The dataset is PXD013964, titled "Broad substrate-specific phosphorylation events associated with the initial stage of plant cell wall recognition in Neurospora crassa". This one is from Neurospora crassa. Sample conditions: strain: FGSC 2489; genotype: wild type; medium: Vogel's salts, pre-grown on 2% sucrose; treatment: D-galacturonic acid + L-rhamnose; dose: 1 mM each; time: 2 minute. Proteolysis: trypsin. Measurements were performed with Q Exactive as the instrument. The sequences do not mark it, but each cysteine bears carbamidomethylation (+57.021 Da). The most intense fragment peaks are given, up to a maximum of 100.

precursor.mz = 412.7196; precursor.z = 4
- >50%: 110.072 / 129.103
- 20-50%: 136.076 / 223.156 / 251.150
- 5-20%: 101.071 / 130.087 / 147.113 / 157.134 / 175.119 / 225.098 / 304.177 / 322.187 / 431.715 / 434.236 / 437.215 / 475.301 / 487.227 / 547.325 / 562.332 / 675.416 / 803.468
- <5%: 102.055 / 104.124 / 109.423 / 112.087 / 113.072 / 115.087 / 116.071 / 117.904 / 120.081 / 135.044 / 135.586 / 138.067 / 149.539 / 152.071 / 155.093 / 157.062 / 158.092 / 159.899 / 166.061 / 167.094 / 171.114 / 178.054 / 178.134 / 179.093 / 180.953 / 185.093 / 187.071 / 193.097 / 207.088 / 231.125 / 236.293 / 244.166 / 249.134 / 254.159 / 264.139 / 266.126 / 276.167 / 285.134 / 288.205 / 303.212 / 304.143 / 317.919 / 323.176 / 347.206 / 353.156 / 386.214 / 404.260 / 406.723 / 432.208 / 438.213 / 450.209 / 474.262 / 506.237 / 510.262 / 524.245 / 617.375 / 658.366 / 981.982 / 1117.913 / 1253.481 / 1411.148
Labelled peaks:
- imm Q, 101.071
- imm H, 110.072
- imm R-NH3, 112.087
- y1-H2O, 129.103
- y1-NH3, 130.087
- y1, 147.113
- int(SP), 185.093
- int(AD), 187.071
- int(SH-H2O), 207.088
- a2, 223.156
- int(SH), 225.098
- b2, 251.150
- int(HQ), 266.126
- y2, 303.212
- b3-H2O, 304.177
- b3, 322.187
- int(SHQ), 353.156
- y3, 404.260
- b4, 437.215
- int(PSHQ), 450.209
- y4, 475.301
- b9++, 487.227
- b5-H2O, 506.237
- b5, 524.245
- y5, 562.332
- y6, 675.416
- y7, 803.468
First choice: HIADSPSHQLSATRK (confidence 99%)
Share of listed intensity explained: 65%
Cleavages seen: 11 of 14
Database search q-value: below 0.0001
Protein's organism: Neurospora crassa
Order not fixed by the main ion series: H1-I2, P6-H8